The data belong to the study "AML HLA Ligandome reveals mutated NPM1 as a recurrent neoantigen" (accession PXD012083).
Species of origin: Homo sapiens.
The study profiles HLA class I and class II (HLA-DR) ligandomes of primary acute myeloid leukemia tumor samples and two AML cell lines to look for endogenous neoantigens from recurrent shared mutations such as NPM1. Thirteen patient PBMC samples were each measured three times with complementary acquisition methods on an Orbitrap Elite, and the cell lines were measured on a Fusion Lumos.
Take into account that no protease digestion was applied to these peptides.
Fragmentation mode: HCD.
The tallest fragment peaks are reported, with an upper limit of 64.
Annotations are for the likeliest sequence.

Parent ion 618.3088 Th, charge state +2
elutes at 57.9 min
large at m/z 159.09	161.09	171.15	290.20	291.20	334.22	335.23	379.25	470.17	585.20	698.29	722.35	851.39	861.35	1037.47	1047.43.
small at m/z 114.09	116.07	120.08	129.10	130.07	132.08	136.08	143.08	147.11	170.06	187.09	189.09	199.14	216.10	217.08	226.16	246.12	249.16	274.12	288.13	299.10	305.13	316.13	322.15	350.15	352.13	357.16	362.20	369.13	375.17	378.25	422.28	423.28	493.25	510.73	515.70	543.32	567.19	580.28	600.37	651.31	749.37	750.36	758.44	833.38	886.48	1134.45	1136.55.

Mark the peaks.
159.09 [immonium W], 722.35 [y7], 1037.47 [y9], 171.15 [a2], 851.39 [y8], 129.10 [y1-H2O], 651.31 [y6], 362.20 [y3], 580.28 [y5], 199.14 [b2], 147.11 [y1], 493.25 [y4], 833.38 [y8-H2O], 510.73 [y9-NH3++]

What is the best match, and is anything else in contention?
VVWEAASMSQK 99%